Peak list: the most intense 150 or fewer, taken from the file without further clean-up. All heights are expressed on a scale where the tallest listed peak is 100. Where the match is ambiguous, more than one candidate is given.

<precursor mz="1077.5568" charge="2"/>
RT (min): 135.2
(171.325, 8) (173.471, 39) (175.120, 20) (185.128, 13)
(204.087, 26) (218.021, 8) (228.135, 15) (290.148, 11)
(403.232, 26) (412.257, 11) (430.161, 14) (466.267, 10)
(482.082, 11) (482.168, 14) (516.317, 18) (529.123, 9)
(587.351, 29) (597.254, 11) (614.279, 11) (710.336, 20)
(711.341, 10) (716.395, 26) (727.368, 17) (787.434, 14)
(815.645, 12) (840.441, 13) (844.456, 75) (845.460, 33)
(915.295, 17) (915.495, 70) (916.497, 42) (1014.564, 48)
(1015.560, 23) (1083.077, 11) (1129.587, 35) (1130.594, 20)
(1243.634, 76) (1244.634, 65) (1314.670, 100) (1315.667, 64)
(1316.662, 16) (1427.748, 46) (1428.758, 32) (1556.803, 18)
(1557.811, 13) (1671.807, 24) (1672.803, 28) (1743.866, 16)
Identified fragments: 175.120 (y1); 185.128 (b2); 228.135 (IN internal); 290.148 (y2); 403.232 (y3); 412.257 (b4); 430.161 (NADE internal); 466.267 (b5-NH3); 516.317 (y4); 587.351 (y5); 710.336 (b7-NH3); 711.341 (b7-NH3 M+1); 716.395 (y6); 727.368 (b7); 787.434 (y7); 840.441 (b8); 844.456 (y8); 845.460 (y8 M+1); 915.495 (y9); 916.497 (y9 M+1); 1014.564 (y10); 1015.560 (y10 M+1); 1129.587 (y11); 1130.594 (y11 M+1); 1243.634 (y12); 1244.634 (y12 M+1); 1314.670 (y13); 1315.667 (y13 M+1); 1316.662 (y13 M+2); 1427.748 (y14); 1428.758 (y14 M+1); 1556.803 (y15); 1557.811 (y15 M+1); 1671.807 (y16); 1672.803 (y16 M+1)
Possible identities:
- ALINADELANDVAGAEALLDR	99%
Chemical formula: C91H152N26O34
Theoretical neutral mass: 2153.0964 Da
Precursor mass error: +1.2 ppm
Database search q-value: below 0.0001
Neutral mass: 2153.099 Da
Residues whose order the peaks leave open: A1-L2, I3-N4

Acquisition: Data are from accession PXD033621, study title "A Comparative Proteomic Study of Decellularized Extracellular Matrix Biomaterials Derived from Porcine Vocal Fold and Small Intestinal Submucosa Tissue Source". The biological source of the sample is Sus scrofa. Conditions of this sample: material: vocal fold; treatment: decellularized. Digestion was done with trypsin. Spectra from Orbitrap Fusion.